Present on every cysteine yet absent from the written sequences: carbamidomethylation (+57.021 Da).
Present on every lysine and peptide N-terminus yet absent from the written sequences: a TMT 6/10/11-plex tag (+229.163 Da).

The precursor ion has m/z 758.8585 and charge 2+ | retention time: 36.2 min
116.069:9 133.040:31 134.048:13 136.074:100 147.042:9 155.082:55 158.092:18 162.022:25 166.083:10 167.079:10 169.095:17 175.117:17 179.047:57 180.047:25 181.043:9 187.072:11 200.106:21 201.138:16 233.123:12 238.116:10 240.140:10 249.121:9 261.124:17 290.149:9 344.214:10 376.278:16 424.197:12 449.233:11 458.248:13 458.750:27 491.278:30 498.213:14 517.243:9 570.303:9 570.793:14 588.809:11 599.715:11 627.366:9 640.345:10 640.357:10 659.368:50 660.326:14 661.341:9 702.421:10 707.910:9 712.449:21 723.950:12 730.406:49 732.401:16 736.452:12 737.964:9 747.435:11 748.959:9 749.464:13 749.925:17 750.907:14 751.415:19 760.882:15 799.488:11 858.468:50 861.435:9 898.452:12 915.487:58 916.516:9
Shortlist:
#1 GGFPAAQGPYYC: confident
Elemental formula: C67[13C]4H98N15[15N]O19S
Calculated mass: 1515.7019 Da
Bond coverage: 7 of 11
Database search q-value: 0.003
Peptide ends: one end was not made by the enzyme
Peaks accounted for: imm Y at 136.074 | y1+ at 179.047 | b2+ at 344.214 | b3+ at 491.278 | b5+ at 659.368 | b6+ at 730.406 | b7+ at 858.468 | b8-NH3+ at 898.452 | b8+ at 915.487

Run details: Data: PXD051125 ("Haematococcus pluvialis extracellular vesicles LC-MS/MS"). Conditions of this sample: organism: Haematococcus pluvialis; material: extracellular vesicles from culture medium; treatment: high light (350 µmol/m2/s) and sodium acetate (45 mM) stress; extract: exosome protein extraction kit, tryptic peptides; method: TMT labelling, HPLC fractionation, LC-MS/MS. Digestion protease: trypsin.